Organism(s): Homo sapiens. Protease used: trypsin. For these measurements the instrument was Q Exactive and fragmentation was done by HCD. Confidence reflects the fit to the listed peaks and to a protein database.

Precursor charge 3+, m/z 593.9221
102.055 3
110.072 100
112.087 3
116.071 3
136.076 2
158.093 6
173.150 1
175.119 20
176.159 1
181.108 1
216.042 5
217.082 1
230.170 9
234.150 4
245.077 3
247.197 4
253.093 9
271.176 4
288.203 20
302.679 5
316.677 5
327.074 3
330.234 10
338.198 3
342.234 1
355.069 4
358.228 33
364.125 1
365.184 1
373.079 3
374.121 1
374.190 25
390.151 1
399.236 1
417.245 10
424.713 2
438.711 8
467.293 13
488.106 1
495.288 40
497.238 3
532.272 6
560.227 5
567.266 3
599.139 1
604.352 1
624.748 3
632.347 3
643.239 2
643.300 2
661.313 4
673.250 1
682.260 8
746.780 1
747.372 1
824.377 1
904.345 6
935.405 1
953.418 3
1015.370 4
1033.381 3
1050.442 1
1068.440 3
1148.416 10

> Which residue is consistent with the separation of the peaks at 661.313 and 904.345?
The residue matching the gap of 243.032 is tyrosine (Y) with phosphorylation, residue mass 243.030.

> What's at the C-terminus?
That is arginine (R).

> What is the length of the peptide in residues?
Residues: 11.

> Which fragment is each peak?
175.12 is y1+ +R | 288.20 is y2+ +I | 417.25 is y3+ +E | 532.27 is y4+ +D | 661.31 is y5+ +E | 904.35 is y6+ +Y(+79.97) | 1033.38 is y7+ +E | 1148.42 is y8+ +D | 643.24 is y9++ +H | 358.23 is b1+ +(+229.16)-Q | 495.29 is b2+ +H | 632.35 is b3+ +H | 316.68 is b3++ | 747.37 is b4+ +D | 374.19 is b4++ | 438.71 is b5++ +E | 560.23 is b6++ +Y(+79.97) | 624.75 is b7++ +E | 682.26 is b8++ +D | 746.78 is b9++ +E | 158.09 is y1-NH3+ | 271.18 is y2-NH3+ | 399.24 is y3-H2O+ | 643.30 is y5-H2O+ | 1015.37 is y7-H2O+ | 365.18 is b4-H2O++ | 673.25 is b8-H2O++ | 330.23 is a1+ | 467.29 is a2+ | 604.35 is a3+ | 217.08 is int. DE-CO | 245.08 is int. DE | 253.09 is int. HD | 355.07 is int. EY(+79.97)-H2O | 373.08 is int. EY(+79.97) | 374.12 is int. EDE | 390.15 is int. HHD | 488.11 is int. DEY(+79.97) | 102.06 is immonium E | 110.07 is immonium H | 112.09 is immonium R-NH3 | 136.08 is immonium Y | 216.04 is immonium Y(ph) | 230.17 is cleaved tag

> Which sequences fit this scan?
(+229.16)-QHHDEY(+79.97)EDEIR
Probability correct: 99%

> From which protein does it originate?
Carboxypeptidase D (CPD, O75976), residues 1339 to 1349.

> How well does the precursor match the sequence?
From the calculated m/z, 593.9227, an error of -1.1 ppm follows.

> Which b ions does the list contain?
b1, b2, b3, b4, b5, b6, b7, b8 and b9.

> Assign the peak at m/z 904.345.
m/z: 904.345 | Ion: y6+ | Description: the last 6 residues (YEDEIR), charge 1+